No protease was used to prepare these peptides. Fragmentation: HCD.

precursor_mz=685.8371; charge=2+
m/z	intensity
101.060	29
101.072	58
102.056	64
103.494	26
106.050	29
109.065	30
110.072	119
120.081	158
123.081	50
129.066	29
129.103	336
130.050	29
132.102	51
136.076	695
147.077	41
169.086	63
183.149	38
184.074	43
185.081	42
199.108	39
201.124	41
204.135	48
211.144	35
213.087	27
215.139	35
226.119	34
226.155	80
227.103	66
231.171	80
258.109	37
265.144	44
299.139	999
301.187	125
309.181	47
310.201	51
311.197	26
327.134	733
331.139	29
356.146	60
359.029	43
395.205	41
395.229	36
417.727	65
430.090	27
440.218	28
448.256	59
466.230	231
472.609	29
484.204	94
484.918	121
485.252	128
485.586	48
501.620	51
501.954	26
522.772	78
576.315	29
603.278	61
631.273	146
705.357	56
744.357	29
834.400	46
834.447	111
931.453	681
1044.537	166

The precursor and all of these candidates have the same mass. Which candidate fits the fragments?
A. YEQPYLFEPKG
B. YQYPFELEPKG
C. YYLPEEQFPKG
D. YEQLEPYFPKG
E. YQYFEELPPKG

It's C: YYLPEEQFPKG. The b and y ions that match come to 2 for A, 2 for B, 12 for C, 3 for D and 2 for E.

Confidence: very strong, 99%
Fragment annotation:
mz,ion
204.14,y2
301.19,y3
448.26,y4
576.32,y5
705.36,y6
834.40,y7
931.45,y8
466.23,y8^2
1044.54,y9
522.77,y9^2
327.13,b2
440.22,b3
299.14,a2
183.15,internal LP-CO
199.11,internal PE-CO
211.14,internal LP
226.16,internal PK
227.10,internal PE
258.11,internal EQ
356.15,internal PEE
484.20,internal PEEQ
631.27,internal PEEQF
101.07,imm. Q
102.06,imm. E
120.08,imm. F
136.08,imm. Y